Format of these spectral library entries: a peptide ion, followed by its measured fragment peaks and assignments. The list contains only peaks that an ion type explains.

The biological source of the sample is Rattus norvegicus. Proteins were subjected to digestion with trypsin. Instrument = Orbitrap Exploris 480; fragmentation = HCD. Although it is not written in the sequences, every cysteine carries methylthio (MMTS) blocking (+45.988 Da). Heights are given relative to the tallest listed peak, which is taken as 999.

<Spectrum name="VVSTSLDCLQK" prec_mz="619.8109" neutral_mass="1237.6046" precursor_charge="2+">
<peak_mz>129.1023 130.0865 147.1128 159.1120 161.0914 171.1491 187.1071 189.0871 199.1441 201.1238 258.1450 275.1719 286.1777 388.2575 537.2549 765.3630 852.3936 953.4440 1040.4757 1139.5425</peak_mz>
<abundance>464 126 260 35 40 999 35 41 411 33 56 54 54 35 121 89 223 138 864 66</abundance>
<annotation>"y1-H2O" "y1-NH3" "y1" "int(VS-CO)" "int(ST-CO)" "a2" "int(VS)" "int(ST)" "b2" "int(SL)" "y2-NH3" "y2" "b3" "y3" "y4" "y6" "y7" "y8" "y9" "y10"</annotation>
</Spectrum>
Estimated confidence: 99%

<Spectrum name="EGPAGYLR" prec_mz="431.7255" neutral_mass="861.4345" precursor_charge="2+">
<peak_mz>127.0867 136.0756 141.1025 155.0809 158.0930 159.0766 169.0609 169.0970 175.1190 187.0716 226.1190 266.1135 271.1771 284.1252 288.2031 337.1509 338.6924 367.2024 394.1726 451.2649 508.2877 579.3244 676.3777 733.3974</peak_mz>
<abundance>63 132 94 57 23 20 81 79 199 30 31 470 38 25 170 70 623 32 85 169 999 590 160 46</abundance>
<annotation>"int(GP-CO)" "imm. Y" "int(PA-CO)" "int(GP)" "y1-NH3" "a2" "b2-H2O" "int(PA)" "y1" "b2" "int(GPA)" "b3-H2O" "y2-NH3" "b3" "y2" "b4-H2O" "y6^2" "y7^2" "b5-H2O" "y3" "y4" "y5" "y6" "y7"</annotation>
</Spectrum>
Estimated confidence: 99%

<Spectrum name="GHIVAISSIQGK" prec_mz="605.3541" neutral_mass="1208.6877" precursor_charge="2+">
<peak_mz>110.0713 129.1021 130.0865 147.1129 167.0927 195.0876 204.1342 308.1717 332.1928 407.2404 478.2765 591.3629 619.3409 732.4266 803.4633 902.5298 1015.6157</peak_mz>
<abundance>97 125 60 133 126 999 109 553 115 126 138 74 159 160 348 517 332</abundance>
<annotation>"imm. H" "y1-H2O" "y1-NH3" "y1" "a2" "b2" "y2" "b3" "y3" "b4" "b5" "b6" "y6" "y7" "y8" "y9" "y10"</annotation>
</Spectrum>
Estimated confidence: 99%

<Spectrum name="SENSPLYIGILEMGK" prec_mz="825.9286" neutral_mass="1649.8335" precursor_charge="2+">
<peak_mz>129.1023 136.0757 147.1129 174.0872 183.1492 189.0870 202.0826 204.1341 211.1436 217.0819 331.1250 335.1745 374.2023 400.1456 418.1552 464.2161 577.3030 617.3517 690.3912 708.8759 747.4083 774.3389 791.3584 817.4203 860.4919 1023.5555 1136.6367 1233.6925 1320.7250 1434.7755</peak_mz>
<abundance>221 230 129 94 114 222 193 161 108 501 221 159 76 110 228 156 242 229 74 70 682 102 74 82 428 485 146 999 157 86</abundance>
<annotation>"y1-H2O" "imm. Y" "y1" "int(NS-CO)" "int(PL-CO)" "a2" "int(NS)" "y2" "int(PL)" "b2" "b3" "y3" "y7^2" "b4-H2O" "b4" "y4" "y5" "y11^2" "y6" "y13-H2O^2" "y7" "b7-NH3" "b7" "precursor-NH3^2" "y8" "y9" "y10" "y11" "y12" "y13"</annotation>
</Spectrum>
Estimated confidence: 99%